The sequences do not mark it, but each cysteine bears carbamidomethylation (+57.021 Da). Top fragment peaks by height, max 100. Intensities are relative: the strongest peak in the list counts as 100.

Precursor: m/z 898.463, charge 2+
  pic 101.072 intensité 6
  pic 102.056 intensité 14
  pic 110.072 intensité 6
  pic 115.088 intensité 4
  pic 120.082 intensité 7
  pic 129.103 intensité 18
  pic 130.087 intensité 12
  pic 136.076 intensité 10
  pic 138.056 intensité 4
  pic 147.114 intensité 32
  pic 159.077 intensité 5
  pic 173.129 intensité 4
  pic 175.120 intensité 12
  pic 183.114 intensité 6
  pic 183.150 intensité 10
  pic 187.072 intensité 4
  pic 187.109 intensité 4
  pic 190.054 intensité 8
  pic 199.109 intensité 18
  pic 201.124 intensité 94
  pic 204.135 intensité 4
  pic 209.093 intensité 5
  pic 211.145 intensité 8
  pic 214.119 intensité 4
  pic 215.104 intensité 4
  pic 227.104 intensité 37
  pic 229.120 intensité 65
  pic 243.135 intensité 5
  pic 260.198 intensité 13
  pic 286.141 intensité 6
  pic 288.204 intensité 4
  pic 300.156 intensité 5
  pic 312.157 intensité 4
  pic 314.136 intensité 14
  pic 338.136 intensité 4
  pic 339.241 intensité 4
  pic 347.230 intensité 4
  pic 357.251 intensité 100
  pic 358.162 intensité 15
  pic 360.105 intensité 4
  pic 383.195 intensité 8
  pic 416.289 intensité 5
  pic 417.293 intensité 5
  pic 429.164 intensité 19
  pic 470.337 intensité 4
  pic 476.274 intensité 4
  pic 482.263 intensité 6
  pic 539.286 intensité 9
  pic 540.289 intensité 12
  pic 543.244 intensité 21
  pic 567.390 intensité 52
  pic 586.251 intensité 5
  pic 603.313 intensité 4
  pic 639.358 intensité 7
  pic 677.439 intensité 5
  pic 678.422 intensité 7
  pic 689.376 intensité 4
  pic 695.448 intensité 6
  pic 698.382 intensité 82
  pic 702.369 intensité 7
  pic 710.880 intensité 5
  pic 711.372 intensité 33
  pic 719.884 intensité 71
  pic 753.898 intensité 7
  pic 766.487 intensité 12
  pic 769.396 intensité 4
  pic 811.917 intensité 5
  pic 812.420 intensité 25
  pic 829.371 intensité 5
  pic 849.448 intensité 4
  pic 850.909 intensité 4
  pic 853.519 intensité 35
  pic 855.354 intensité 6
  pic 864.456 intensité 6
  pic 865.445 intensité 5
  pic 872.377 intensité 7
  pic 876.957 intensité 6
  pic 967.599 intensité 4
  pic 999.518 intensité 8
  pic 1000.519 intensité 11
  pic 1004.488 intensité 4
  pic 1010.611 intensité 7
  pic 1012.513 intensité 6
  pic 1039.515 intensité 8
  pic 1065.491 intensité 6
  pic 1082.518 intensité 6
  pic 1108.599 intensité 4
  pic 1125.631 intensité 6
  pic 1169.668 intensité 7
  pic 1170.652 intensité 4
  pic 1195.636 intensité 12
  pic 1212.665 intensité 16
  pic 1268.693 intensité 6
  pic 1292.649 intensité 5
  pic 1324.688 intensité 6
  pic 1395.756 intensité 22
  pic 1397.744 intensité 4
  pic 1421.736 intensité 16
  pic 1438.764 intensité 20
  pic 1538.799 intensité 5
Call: DLEPESDR[+0.9840]SAQPLPLK
Assignment confidence: high
Other candidates: n/a
PTMs: citrullination on R8
Molecular formula: C77H126N20O29
Monoisotopic mass: 1794.9000 Da
Matched intensity: 63%
Bonds covered: 13 of 15
Taxon: Homo sapiens
Neutral mass: 1794.911 Da
Fragment annotation:
- 101.072: immonium Q
- 102.056: immonium E
- 129.103: y1-H2O
- 130.087: y1-NH3
- 147.114: y1
- 159.077: int(SA)
- 183.150: int(PL-CO)
- 199.109: int(EP-CO)
- 201.124: a2
- 209.093: int(EP-H2O)
- 211.145: int(PL)
- 227.104: int(EP)
- 229.120: b2
- 243.135: int(LE)
- 260.198: y2
- 314.136: int(PES)
- 339.241: y3-H2O
- 357.251: y3
- 358.162: b3
- 429.164: int(PESD)
- 470.337: y4
- 567.390: y5
- 586.251: int(PESDR[+0.9840])
- 678.422: y6-NH3
- 695.448: y6
- 710.880: y13-H2O^2+
- 711.372: y13-NH3^2+
- 719.884: y13^2+
- 766.487: y7
- 853.519: y8
- 1010.611: y9
- 1108.599: y10-NH3
- 1125.631: y10
- 1195.636: y11-NH3
- 1212.665: y11
- 1324.688: y12-NH3
- 1421.736: y13-NH3
- 1438.764: y13

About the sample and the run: The biological source of the sample is Homo sapiens. The sample: material: saliva; clinical group: healthy; fraction: 2. Proteolysis was carried out with trypsin. Acquired with HCD fragmentation.